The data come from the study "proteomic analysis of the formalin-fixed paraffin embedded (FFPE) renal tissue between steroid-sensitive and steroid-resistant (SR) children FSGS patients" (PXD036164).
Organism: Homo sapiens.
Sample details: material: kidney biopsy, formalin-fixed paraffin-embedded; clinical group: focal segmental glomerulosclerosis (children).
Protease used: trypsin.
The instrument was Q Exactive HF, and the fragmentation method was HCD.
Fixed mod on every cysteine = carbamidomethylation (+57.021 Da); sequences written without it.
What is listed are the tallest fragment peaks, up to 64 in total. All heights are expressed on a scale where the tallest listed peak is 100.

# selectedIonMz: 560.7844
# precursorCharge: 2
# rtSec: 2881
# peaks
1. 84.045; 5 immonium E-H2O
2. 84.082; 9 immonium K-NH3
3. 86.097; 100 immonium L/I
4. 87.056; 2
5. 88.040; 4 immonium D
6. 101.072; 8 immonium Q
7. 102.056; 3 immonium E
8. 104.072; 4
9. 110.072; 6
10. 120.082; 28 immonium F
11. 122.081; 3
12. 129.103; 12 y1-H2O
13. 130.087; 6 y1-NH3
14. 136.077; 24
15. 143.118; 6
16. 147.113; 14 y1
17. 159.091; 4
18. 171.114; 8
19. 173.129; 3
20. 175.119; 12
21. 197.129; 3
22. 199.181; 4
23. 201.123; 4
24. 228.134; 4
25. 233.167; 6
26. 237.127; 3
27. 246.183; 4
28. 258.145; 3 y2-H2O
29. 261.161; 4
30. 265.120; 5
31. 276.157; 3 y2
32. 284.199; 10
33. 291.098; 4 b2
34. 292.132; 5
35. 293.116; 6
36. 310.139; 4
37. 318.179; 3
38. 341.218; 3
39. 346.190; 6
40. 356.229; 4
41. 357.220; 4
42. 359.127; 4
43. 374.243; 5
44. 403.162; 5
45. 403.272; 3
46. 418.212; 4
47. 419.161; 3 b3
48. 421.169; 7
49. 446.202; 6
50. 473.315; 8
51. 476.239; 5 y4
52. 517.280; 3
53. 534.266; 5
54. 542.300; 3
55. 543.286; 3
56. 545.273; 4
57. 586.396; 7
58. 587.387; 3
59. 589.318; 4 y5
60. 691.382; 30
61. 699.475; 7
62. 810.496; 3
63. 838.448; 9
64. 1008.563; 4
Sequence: [+27.9949]-FDQLLAEEK (favoured, 75%)